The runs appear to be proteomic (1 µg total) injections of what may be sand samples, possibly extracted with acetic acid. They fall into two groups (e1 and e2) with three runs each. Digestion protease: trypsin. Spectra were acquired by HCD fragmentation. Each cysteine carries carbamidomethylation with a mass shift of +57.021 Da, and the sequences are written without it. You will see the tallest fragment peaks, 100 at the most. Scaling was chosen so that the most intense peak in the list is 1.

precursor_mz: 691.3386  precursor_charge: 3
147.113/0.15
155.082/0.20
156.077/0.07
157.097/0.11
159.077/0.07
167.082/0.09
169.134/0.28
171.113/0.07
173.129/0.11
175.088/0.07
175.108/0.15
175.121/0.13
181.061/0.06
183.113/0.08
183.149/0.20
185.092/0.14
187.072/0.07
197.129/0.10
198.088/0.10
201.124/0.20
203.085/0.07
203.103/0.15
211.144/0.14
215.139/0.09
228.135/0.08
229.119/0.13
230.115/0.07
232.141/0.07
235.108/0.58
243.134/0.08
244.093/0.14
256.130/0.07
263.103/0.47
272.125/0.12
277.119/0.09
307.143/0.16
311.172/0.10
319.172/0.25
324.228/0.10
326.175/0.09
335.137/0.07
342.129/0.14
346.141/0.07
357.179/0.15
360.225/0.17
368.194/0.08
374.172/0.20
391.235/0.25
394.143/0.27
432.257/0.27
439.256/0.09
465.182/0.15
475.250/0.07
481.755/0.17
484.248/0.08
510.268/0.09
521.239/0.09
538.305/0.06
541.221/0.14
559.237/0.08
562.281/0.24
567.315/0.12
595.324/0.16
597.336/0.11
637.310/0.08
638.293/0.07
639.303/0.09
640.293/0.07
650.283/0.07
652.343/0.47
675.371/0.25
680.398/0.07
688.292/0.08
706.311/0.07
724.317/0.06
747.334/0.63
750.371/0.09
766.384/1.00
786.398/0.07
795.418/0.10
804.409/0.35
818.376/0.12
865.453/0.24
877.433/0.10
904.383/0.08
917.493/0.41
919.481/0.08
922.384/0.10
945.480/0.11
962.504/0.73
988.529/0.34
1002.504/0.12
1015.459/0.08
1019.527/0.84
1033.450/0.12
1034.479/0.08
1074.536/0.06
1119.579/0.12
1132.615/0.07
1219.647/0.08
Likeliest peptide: TTADSTFESLGPVNGYLSGR 99%
PTMs: none
Formula: C89H138N24O33
Calculated monoisotopic mass: 2070.9858 Da
Mass error: +3.9 ppm
Matched intensity: 36%
Bonds covered: 14 of 19
Observed mass: 2070.994 Da
Order taken from the database: A3-F7
Marked peaks: 175.108 is a2 | 175.121 is y1 | 185.092 is b2-H2O | 203.103 is b2 | 232.141 is y2 | 256.130 is b3-H2O | 311.172 is PVN internal | 319.172 is y3 | 335.137 is NGY internal | 368.194 is GPVN internal | 432.257 is y4 | 481.755 is y9²⁺ | 510.268 is y10²⁺ | 559.237 is b6-H2O | 595.324 is y5 | 652.343 is y6 | 706.311 is b7-H2O | 724.317 is b7 | 766.384 is y7 | 865.453 is y8 | 922.384 is b9-H2O | 945.480 is y9-NH3 | 962.504 is y9 | 1002.504 is y10-NH3 | 1019.527 is y10 | 1132.615 is y11 | 1219.647 is y12